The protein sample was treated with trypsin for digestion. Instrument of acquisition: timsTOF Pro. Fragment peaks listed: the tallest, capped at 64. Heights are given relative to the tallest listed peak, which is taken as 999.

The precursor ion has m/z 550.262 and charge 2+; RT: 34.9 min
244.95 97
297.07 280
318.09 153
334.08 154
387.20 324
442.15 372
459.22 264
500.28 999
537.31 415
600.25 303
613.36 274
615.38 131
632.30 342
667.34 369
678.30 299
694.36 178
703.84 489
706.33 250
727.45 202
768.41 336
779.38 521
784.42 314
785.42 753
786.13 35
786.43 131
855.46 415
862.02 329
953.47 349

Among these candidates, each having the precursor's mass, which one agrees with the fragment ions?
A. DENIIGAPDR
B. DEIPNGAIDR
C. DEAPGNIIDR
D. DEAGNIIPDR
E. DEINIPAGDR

D.

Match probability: 90%
Fragment ions: 387.20 = y3; 500.28 = y4; 600.25 = b6; 613.36 = y5; 784.42 = y7; 855.46 = y8